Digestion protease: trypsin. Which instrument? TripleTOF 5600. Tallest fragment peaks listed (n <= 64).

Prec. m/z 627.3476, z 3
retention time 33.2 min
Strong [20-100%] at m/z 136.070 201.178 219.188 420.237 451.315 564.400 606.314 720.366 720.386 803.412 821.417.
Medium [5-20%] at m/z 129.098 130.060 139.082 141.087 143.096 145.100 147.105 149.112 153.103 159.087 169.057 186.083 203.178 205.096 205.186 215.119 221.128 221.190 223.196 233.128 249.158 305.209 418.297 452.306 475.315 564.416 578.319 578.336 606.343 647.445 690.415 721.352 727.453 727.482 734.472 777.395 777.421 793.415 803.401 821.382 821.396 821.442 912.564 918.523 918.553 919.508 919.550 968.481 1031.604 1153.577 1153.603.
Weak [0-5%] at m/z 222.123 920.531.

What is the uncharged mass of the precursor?
1879.021 Da, where the mass equals 3 times (m/z − 1.00728).

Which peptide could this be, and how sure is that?
[iTRAQ8plex]-DWNTFGQYLK[iTRAQ8plex]
Probability: 0.99
Other possibilities: n/a

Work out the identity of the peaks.
305.209 (whole tag), 420.237 (b(1)), 451.315 (y(1)), 564.400 (y(2)), 578.319 (a(2)), 606.314 (b(2)), 720.366 (b(3)), 727.453 (y(3)), 793.415 (a(4)), 803.401 (b(4)-H2O), 821.417 (b(4)), 968.481 (b(5)), 1153.577 (b(7))

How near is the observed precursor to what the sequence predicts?
Since the calculated m/z is 627.3436, the error works out to +6.4 ppm.

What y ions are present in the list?
y1, y2 and y3.

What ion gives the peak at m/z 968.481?
The signal at m/z 968.481 is annotated b(5): the first 5 residues (DWNTF), charge 1+.

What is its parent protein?
ALOG domain-containing protein (Ahy_B02g058627, A0A445AEZ2), residues 73 to 82; number of other genes with the same peptide: 10.